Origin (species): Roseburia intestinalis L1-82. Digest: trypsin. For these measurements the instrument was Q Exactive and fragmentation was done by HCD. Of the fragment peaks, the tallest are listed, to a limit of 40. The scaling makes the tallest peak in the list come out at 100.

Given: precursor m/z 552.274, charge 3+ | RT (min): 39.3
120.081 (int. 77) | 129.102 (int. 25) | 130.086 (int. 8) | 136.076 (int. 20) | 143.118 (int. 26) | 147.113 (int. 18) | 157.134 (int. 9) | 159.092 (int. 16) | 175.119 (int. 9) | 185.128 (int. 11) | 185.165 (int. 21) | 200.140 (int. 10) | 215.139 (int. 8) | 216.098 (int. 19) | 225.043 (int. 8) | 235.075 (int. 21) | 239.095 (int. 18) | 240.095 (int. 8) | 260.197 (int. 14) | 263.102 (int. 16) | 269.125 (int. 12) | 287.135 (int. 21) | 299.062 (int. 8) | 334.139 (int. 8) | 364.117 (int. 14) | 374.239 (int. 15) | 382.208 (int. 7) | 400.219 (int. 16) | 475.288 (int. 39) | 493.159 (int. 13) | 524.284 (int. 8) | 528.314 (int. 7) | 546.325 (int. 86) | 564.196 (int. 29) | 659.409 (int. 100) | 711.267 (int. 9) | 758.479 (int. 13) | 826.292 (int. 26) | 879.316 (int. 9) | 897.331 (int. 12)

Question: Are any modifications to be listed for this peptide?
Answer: Yep: oxidation on M1.

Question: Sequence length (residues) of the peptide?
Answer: 15 amino acid residues.

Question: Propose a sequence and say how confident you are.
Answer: M(+15.99)SEEAFDAVIATNLK (99%)

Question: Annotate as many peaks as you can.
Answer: {"659.409": "y6", "546.325": "y5", "120.081": "imm(F)", "475.288": "y4", "564.196": "b5", "826.292": "b7", "129.102": "y1-H2O", "235.075": "b2", "287.135": "internal-ATN", "216.098": "internal-TN", "147.113": "y1", "263.102": "internal-FD", "400.219": "internal-IATN", "374.239": "y3", "364.117": "b3", "260.197": "y2", "493.159": "b4", "758.479": "y7", "269.125": "internal-ATN-H2O", "897.331": "b8", "185.128": "internal-IA", "157.134": "internal-IA-CO", "711.267": "b6", "879.316": "b8-H2O", "334.139": "internal-AFD", "130.086": "y1-NH3", "528.314": "y5-H2O"}

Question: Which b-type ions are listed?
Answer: b2, b3, b4, b5, b6, b7 and b8.

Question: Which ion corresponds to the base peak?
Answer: m/z 659.409 is due to y6, that is, the last 6 residues (IATNLK), charge 1+.

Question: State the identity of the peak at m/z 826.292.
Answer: The annotation at m/z 826.292 is b7, which stands for the first 7 residues (MSEEAFD), charge 1+.

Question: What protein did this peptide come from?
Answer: 3-oxoacyl-[acyl-carrier-protein] reductase (fabG, C7G5L0), residues 101 to 115.